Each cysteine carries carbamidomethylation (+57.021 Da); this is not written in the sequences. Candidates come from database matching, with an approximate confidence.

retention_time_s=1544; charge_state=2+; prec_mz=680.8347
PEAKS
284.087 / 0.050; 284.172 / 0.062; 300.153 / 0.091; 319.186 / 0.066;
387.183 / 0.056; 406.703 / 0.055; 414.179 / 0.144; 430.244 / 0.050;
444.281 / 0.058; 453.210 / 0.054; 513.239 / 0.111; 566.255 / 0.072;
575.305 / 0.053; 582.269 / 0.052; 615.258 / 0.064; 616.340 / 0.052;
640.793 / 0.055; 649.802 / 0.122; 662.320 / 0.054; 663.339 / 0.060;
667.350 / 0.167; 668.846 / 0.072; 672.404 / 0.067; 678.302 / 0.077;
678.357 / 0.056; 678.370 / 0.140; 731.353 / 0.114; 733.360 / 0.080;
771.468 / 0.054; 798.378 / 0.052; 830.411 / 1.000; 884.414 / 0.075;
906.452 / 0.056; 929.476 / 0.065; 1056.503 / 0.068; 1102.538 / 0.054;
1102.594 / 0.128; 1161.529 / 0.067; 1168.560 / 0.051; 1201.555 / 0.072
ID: TGSWVPASGTNQR (fairly high)
Precursor error: +1.3 ppm
Share of listed intensity explained: 40%
Stretches of unproven order: T1-W4, S8-R13
Interpreted peaks: 830.411: y8+, 414.179: b4-H2O+, 513.239: b5-H2O+, 733.360: y7+, 929.476: y9+, 406.703: y8-H2O++, 662.320: y6+, 1168.560: b12-H2O+

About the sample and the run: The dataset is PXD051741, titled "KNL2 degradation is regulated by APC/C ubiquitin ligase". The sample was obtained from Arabidopsis thaliana. Conditions of this sample: extract: IgG bead affinity purification, in-gel tryptic digest. Proteolysis: trypsin. Instrument of acquisition: maXis.